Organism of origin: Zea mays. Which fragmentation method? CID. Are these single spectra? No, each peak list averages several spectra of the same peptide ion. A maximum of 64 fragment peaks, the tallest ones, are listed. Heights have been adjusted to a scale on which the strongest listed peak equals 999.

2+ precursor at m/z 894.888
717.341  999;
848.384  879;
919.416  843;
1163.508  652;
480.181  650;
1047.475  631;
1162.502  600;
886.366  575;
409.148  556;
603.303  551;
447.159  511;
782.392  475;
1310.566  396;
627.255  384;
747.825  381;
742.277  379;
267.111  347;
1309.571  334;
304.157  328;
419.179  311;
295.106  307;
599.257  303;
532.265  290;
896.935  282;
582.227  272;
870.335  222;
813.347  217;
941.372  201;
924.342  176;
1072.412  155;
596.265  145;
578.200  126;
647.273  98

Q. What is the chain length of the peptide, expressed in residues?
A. It contains 15 residues.

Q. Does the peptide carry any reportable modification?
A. No modifications to list.

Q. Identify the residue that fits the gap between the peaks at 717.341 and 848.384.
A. Gap: 131.043 | Match: methionine (M) | Residue mass: 131.040

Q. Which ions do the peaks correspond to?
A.
* 304.157 = y2+
* 419.179 = y3+
* 532.265 = y4+
* 603.303 = y5+
* 717.341 = y6+
* 848.384 = y7+
* 919.416 = y8+
* 1047.475 = y9+
* 1162.502 = y10+
* 1309.571 = y11+
* 747.825 = y13++
* 813.347 = y14++
* 295.106 = b2+
* 409.148 = b3+
* 480.181 = b4+
* 627.255 = b5+
* 742.277 = b6+
* 870.335 = b7+
* 941.372 = b8+
* 1072.412 = b9+
* 924.342 = b8-NH3+
* 267.111 = a2+
* 599.257 = a5+
* 886.366 = precursor-NH3++
* 1163.508 = y10+ M+1
* 1310.566 = y11+ M+1

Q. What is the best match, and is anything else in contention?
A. YMNAFDQAMNALDER - near certain, 99%

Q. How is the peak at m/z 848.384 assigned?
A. Peak at m/z 848.384, assigned y7+: the last 7 residues (MNALDER), charge 1+.

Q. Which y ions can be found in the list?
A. y2, y3, y4, y5, y6, y7, y8, y9, y10, y11, y13 and y14.